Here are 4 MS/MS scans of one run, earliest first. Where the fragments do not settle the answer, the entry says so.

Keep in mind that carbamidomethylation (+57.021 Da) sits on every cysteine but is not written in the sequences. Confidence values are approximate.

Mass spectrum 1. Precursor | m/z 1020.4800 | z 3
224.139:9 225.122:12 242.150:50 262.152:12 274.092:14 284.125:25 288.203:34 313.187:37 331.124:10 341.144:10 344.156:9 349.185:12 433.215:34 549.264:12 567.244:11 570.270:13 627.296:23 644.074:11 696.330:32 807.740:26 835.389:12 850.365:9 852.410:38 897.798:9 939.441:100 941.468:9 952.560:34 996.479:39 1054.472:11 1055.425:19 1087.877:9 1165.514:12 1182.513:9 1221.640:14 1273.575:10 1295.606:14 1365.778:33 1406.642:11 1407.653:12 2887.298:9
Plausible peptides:
  ALQLTSQDCTQNYLQLQDSPQGHGNSR | 90%
Modifications: only the fixed ones
Cleavages seen: 10 of 26
Labelled peaks:
224.139 9 n/a
225.122 12 n/a
242.150 50 internal-LQ
262.152 12 y2
274.092 14 n/a
284.125 25 n/a
288.203 34 n/a
313.187 37 b3
331.124 10 internal-SQD
341.144 10 n/a
344.156 9 internal-TQN
349.185 12 n/a
433.215 34 y4
549.264 12 n/a
567.244 11 n/a
570.270 13 y5
627.296 23 y6
644.074 11 n/a
696.330 32 n/a
807.740 26 n/a
835.389 12 y8-NH3
850.365 9 n/a
852.410 38 y8
897.798 9 n/a
939.441 100 y9
941.468 9 n/a
952.560 34 n/a
996.479 39 n/a
1054.472 11 y10
1055.425 19 n/a
1087.877 9 n/a
1165.514 12 y11-NH3
1182.513 9 y11
1221.640 14 n/a
1273.575 10 n/a
1295.606 14 y12
1365.778 33 n/a
1406.642 11 y13-NH3
1407.653 12 y13-NH3 13C
2887.298 9 n/a

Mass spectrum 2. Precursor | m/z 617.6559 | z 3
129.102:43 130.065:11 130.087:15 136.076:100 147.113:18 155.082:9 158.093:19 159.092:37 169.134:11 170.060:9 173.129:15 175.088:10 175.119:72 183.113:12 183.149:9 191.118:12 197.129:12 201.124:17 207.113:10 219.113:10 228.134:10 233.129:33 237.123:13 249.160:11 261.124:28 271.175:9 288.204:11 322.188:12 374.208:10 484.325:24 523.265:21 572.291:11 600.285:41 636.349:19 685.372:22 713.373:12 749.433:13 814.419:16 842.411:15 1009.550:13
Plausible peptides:
  RQNSNIEPYLIFSNR | 99%
Modifications: none
Cleavages seen: 7 of 14
Labelled peaks:
129.102 43 n/a
130.065 11 n/a
130.087 15 n/a
136.076 100 imm(Y)
147.113 18 n/a
155.082 9 n/a
158.093 19 y1-NH3
159.092 37 n/a
169.134 11 n/a
170.060 9 n/a
173.129 15 n/a
175.088 10 n/a
175.119 72 y1
183.113 12 n/a
183.149 9 n/a
191.118 12 n/a
197.129 12 n/a
201.124 17 n/a
207.113 10 n/a
219.113 10 n/a
228.134 10 internal-NI
233.129 33 internal-PY-CO
237.123 13 n/a
249.160 11 n/a
261.124 28 internal-PY
271.175 9 n/a
288.204 11 n/a
322.188 12 n/a
374.208 10 internal-PYL
484.325 24 n/a
523.265 21 y4
572.291 11 a5
600.285 41 b5
636.349 19 y5
685.372 22 a6
713.373 12 b6
749.433 13 y6
814.419 16 a7
842.411 15 b7
1009.550 13 y8

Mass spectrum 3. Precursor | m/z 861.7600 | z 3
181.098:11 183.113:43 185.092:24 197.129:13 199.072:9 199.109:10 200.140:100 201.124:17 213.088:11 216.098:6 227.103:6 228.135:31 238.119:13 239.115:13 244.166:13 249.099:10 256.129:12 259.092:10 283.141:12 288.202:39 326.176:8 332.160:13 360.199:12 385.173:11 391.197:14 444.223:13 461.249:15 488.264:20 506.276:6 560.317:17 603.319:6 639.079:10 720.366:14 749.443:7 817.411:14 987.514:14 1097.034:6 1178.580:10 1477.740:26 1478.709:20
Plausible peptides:
  NLYGWSQTRPTYEAVQEVTGQR | 90%
Modifications: none
Cleavages seen: 8 of 21
Labelled peaks:
181.098 11 internal-PT-H2O
183.113 43 internal-VT-H2O
185.092 24 n/a
197.129 13 n/a
199.072 9 n/a
199.109 10 internal-PT
200.140 100 a2
201.124 17 internal-VT
213.088 11 n/a
216.098 6 internal-SQ
227.103 6 n/a
228.135 31 b2
238.119 13 n/a
239.115 13 n/a
244.166 13 n/a
249.099 10 n/a
256.129 12 n/a
259.092 10 n/a
283.141 12 n/a
288.202 39 n/a
326.176 8 n/a
332.160 13 n/a
360.199 12 y3
385.173 11 n/a
391.197 14 b3
444.223 13 y4-NH3
461.249 15 y4
488.264 20 n/a
506.276 6 n/a
560.317 17 y5
603.319 6 n/a
639.079 10 n/a
720.366 14 n/a
749.443 7 n/a
817.411 14 y7
987.514 14 y9
1097.034 6 y19++
1178.580 10 y20++
1477.740 26 y13
1478.709 20 n/a

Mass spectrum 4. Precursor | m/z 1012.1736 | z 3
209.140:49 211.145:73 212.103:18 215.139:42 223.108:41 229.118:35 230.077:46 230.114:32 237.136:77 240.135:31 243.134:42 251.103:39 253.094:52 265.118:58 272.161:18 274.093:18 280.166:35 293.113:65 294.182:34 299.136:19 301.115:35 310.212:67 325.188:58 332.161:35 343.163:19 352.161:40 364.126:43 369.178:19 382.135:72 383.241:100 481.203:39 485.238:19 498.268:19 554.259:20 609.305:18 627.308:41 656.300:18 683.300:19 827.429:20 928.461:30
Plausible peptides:
  WGSSTQALSYVSALDNALELTTVEDHVK | 60%
Labelled peaks:
209.140 49 n/a
211.145 73 n/a
212.103 18 n/a
215.139 42 n/a
223.108 41 n/a
229.118 35 n/a
230.077 46 n/a
230.114 32 n/a
237.136 77 n/a
240.135 31 n/a
243.134 42 n/a
251.103 39 n/a
253.094 52 n/a
265.118 58 n/a
272.161 18 n/a
274.093 18 n/a
280.166 35 n/a
293.113 65 n/a
294.182 34 n/a
299.136 19 n/a
301.115 35 n/a
310.212 67 n/a
325.188 58 n/a
332.161 35 n/a
343.163 19 n/a
352.161 40 n/a
364.126 43 n/a
369.178 19 n/a
382.135 72 n/a
383.241 100 y3
481.203 39 n/a
485.238 19 n/a
498.268 19 y4
554.259 20 n/a
609.305 18 y5-H2O
627.308 41 y5
656.300 18 n/a
683.300 19 n/a
827.429 20 y7
928.461 30 n/a

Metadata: The biological material was derived from Homo sapiens. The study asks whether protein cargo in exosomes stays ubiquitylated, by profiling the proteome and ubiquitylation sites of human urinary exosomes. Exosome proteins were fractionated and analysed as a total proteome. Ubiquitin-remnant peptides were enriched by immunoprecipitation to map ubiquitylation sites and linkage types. Recorded for this sample: material: urinary exosomes. Peptide fragmentation: HCD.